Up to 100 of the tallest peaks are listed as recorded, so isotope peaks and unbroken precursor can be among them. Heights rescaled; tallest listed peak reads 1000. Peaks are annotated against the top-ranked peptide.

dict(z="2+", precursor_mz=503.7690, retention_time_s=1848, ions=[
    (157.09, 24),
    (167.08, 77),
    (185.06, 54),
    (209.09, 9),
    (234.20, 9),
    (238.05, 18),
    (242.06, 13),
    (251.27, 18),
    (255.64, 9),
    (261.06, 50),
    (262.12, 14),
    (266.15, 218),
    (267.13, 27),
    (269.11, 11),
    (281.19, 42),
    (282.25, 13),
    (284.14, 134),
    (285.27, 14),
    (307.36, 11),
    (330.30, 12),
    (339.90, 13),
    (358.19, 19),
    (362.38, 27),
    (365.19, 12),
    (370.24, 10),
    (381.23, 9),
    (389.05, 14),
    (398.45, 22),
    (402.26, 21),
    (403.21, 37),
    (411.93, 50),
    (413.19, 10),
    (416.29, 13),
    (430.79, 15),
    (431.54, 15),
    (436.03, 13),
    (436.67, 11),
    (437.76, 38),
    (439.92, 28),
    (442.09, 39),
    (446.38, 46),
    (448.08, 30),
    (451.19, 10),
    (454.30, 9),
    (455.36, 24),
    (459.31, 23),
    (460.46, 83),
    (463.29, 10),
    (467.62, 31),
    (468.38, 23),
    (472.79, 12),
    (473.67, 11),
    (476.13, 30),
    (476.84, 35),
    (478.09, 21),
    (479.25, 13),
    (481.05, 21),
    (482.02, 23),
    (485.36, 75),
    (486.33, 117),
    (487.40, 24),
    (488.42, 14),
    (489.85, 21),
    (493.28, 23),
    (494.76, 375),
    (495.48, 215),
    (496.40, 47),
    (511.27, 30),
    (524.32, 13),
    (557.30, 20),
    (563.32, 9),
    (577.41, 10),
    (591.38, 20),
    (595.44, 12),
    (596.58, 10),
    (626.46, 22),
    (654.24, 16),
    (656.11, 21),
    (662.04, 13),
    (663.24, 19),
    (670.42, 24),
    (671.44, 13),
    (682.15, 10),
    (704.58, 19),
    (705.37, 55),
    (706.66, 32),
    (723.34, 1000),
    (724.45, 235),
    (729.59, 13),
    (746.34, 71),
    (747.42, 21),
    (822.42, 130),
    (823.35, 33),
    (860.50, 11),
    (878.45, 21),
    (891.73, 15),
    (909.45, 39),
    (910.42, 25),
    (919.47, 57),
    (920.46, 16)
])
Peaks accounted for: 723.34 -> y6, 494.76 -> prec-18^2, 724.45 -> y6 iso1, 266.15 -> b3-18, 284.14 -> b3, 822.42 -> y7, 167.08 -> b2-18, 746.34 -> b7, 705.37 -> y6-18, 185.06 -> b2, 261.06 -> y2, 909.45 -> y8, 823.35 -> y7 iso1, 511.27 -> y4, 910.42 -> y8 iso1, 157.09 -> a2, 493.28 -> y4-18, 747.42 -> b7 iso1, 591.38 -> b6-18
Rank 1: PSVPDLHNK (99%)
Elemental formula: C44H71N13O14; Calculated monoisotopic mass: 1005.5243 Da; Precursor mass error: -0.9 ppm; Intensity explained: 57%; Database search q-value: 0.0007; Observed mass: 1005.523 Da; Cleavage: one end was not made by the enzyme; Residues the ladder does not order: P4-D5, L6-H7, N8-K9

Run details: Origin (species): Verticillium longisporum. Experimental condition: strain: Vl43; material: culture supernatant (exoproteome); medium: simulated xylem medium; time: 4 days in test medium after 4 days pre-culture. Enzyme used for proteolysis: trypsin. Fragmentation by CID; spectra measured on LTQ Orbitrap Velos. Fragment masses are of low resolution, good to about 0.5 m/z.